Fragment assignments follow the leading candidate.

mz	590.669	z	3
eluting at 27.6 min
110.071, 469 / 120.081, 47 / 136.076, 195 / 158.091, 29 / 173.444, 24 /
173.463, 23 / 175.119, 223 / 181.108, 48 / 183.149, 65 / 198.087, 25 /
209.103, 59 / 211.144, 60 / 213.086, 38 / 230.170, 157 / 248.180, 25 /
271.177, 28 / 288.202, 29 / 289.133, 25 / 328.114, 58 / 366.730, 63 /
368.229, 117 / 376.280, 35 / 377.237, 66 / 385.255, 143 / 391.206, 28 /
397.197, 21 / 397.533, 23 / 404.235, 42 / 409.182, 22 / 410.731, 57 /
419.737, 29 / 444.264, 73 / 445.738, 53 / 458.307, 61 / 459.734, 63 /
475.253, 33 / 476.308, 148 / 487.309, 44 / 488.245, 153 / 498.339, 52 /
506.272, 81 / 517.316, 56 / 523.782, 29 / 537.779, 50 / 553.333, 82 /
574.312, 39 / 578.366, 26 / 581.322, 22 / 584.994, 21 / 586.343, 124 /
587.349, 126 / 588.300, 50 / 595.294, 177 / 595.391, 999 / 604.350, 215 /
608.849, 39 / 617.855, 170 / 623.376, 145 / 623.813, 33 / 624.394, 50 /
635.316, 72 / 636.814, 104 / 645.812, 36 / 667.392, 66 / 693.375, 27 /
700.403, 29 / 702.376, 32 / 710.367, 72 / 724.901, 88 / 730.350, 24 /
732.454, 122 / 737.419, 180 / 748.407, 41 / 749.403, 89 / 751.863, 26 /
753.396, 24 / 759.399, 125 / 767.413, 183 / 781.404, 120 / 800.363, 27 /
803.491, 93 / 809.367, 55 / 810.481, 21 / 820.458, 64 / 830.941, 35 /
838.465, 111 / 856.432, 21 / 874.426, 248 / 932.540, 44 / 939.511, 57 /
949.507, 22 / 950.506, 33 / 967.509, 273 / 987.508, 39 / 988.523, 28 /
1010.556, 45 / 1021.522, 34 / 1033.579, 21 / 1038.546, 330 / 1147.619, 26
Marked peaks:
ion	m/z
y1+ +R	175.119
y2+ +I	288.202
y3+ +P	385.255
y4+ +L	498.339
y5+ +P	595.391
y6+ +H	732.454
y6++	366.730
y7+ +A	803.491
y8+ +E	932.540
y9+ +T	1033.579
y10+ +N	1147.619
y10++	574.312
b1+ +[TMT6plex]-F	377.237
b2+ +V	476.308
b3+ +F	623.376
b4+ +N	737.419
b5+ +T	838.465
b6+ +E	967.509
b7+ +A	1038.546
b8++ +H	588.300
b10++ +PL	693.375
y1-NH3+	158.091
y2-NH3+	271.177
y3-NH3+	368.229
y5-NH3+	578.366
b5-H2O+	820.458
b6-H2O+	949.507
b7-NH3+	1021.522
a6+	939.511
a7+	1010.556
parent-NH3+++	584.994
internal AH-CO	181.108
internal PL-CO	183.149
internal AH	209.103
internal PL	211.144
H immonium	110.071
F immonium	120.081
whole tag	230.170
Best candidate: [TMT6plex]-FVFNTEAHPLPIR - 0.99
Mods: a TMT 6/10/11-plex tag on the N-terminus
Formula: C81[13C]4H129N20[15N]O20
Share of listed intensity explained: 53%
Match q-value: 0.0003

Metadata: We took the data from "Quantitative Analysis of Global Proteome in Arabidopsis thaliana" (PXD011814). Sample from Arabidopsis thaliana. Conditions of this sample: material: seedling. The peptides result from digestion with trypsin. Run on Q Exactive, fragmented with HCD.